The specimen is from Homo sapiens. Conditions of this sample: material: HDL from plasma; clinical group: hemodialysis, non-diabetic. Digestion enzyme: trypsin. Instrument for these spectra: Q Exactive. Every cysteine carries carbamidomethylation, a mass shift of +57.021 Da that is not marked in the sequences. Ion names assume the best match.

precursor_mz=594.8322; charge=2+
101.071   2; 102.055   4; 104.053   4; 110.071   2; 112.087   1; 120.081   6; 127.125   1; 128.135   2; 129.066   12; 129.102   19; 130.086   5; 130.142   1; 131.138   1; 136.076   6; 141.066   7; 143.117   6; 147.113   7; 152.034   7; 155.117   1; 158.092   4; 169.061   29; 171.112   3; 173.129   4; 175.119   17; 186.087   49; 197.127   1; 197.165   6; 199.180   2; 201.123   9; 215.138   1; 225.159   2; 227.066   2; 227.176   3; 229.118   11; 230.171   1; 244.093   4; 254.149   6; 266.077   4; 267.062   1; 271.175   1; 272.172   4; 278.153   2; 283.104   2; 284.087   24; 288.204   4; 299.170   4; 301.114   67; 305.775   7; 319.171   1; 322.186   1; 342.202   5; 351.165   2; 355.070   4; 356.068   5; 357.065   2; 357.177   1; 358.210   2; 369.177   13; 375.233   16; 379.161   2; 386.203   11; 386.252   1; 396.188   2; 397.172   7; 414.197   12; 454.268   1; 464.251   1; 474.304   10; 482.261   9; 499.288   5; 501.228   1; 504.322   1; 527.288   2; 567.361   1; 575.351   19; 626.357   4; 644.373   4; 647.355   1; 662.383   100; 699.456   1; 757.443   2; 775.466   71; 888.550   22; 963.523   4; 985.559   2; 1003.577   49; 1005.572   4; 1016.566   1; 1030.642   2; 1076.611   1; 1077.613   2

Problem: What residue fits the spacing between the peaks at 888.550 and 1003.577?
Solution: Measured gap 115.027 versus residue mass 115.027: a match to aspartate (D).

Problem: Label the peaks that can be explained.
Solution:
101.071 → imm Q
112.087 → imm R-NH3
158.092 → a2
169.061 → b2-NH3
173.129 → LS-CO internal
175.119 → y1
186.087 → b2
199.180 → LL-CO internal
201.123 → LS internal
227.176 → LL internal
229.118 → DL internal
244.093 → QD internal
271.175 → y2-NH3
283.104 → b3-H2O
284.087 → b3-NH3
288.204 → y2
301.114 → b3
342.202 → DLL internal
357.177 → QDL internal
358.210 → y3-NH3
375.233 → y3
386.203 → a4
396.188 → b4-H2O
397.172 → b4-NH3
414.197 → b4
474.304 → y4
575.351 → y5
644.373 → y6-H2O
662.383 → y6
775.466 → y7
888.550 → y8
985.559 → y9-H2O
1003.577 → y9

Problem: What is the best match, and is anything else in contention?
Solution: GQDLLSTVSIR
Estimated confidence: very strong